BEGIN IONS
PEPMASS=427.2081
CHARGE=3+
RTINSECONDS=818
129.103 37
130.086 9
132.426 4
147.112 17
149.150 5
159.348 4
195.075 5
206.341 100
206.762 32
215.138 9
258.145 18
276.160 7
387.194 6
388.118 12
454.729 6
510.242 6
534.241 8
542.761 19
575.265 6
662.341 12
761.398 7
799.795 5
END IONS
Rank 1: LEEM[Oxidation]VKEEEK
Certainty: 99%
Other contenders: none close
Intensity explained: 42%
Backbone bonds with an ion: 6 of 9
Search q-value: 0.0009
Protein match: Rubrerythrin (PFDSM3638_05965, A0A5C0XPD9)
Residues: 126-135
Protein's organism: Pyrococcus furiosus
Order not shown by the fragments: L1-E3
Fragment assignments: 129.10 [y1-H2O], 130.09 [y1-NH3], 147.11 [y1], 215.14 [a2], 258.15 [y2-H2O], 276.16 [y2], 387.19 [y3-H2O], 454.73 [y7++], 510.24 [y8-H2O++], 534.24 [y4], 662.34 [y5], 761.40 [y6]

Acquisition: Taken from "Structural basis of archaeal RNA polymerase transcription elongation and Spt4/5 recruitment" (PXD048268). Derived from Pyrococcus furiosus. Structure-function study of archaeal RNA polymerase and Spt4/5 in Pyrococcus furiosus. Affinity purification-mass spectrometry compared His-tagged RNA polymerase (rpoD-tagged strain) pulldowns with a His-tag-only control strain to identify interacting proteins, four replicates each. The sample: material: His-tag affinity eluate from cell lysate; genotype: His-tagged rpoD (RNA polymerase subunit D); treatment: pulldown bait: His-tagged RNA polymerase; time: 12 hours growth; medium: half-strength SME with yeast extract, peptone, pyruvate; setting: 95 °C, anaerobic. Digestion enzyme: trypsin. Acquisition instrument: Q Exactive HF.